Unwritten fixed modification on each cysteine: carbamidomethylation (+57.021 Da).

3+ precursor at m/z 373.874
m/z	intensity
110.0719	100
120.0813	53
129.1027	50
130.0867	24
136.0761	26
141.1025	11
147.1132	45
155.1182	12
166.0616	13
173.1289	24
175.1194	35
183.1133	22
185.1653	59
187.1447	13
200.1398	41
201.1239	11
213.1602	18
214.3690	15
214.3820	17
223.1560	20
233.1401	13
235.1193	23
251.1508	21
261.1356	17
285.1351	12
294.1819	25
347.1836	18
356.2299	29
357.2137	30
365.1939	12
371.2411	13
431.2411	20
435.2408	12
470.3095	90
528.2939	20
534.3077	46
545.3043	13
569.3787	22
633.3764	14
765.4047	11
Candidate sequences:
- NIHINPHFK | secure
Molecular formula: C52H78N16O12
Theoretical neutral mass: 1118.5985 Da
Intensity explained: 38%
Cleavages seen: 5 of 8
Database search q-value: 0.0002
Protein: RNA-binding protein 33 (RBM33, Q96EV2)
Neutral mass: 1118.600 Da
Order not fixed by the main ion series: N1-H3, I4-N5
Matched peaks:
110.0719	Imm-H
120.0813	Imm-F
129.1027	y1-H2O
130.0867	y1-NH3
147.1132	y1
200.1398	a2
294.1819	y2
347.1836	b3-H2O
365.1939	b3
431.2411	y3
528.2939	y4

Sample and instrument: Recorded for this sample: material: SDS-PAGE gel band of immunoprecipitate; treatment: immunoprecipitation with monoclonal antibody; extract: antibody pull-down, in-gel digest. enzyme=trypsin. Dissociation method: HCD.